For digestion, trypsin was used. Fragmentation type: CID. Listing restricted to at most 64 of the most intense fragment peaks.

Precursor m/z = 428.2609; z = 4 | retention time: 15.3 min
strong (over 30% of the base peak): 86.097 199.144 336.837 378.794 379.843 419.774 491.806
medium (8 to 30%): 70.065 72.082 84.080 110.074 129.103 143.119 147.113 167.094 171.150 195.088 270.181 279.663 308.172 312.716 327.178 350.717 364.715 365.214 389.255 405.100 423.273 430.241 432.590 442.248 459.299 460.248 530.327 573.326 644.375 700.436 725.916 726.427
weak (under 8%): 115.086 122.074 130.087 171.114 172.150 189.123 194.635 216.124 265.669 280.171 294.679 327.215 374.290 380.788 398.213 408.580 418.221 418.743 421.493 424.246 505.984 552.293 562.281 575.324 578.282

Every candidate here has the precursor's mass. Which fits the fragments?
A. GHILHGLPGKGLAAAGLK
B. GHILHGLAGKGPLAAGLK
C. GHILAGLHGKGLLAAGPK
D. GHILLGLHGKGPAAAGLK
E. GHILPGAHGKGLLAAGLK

A fits best.

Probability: 0.99
Peak annotations: {"immonium P": 70.07, "immonium K-NH3": 84.08, "immonium L/I": 86.10, "immonium H": 110.07, "y1-H2O+": 129.10, "y1-NH3+": 130.09, "y1+": 147.11, "a2+": 167.09, "y4++": 194.64, "b2+": 195.09, "y6++": 265.67, "b5++": 279.66, "b3+": 308.17, "y8++": 350.72, "b7++": 364.72, "y5+": 459.30, "y11++": 491.81, "y16+++": 505.98, "y6+": 530.33, "y8+": 700.44, "b16++": 725.92}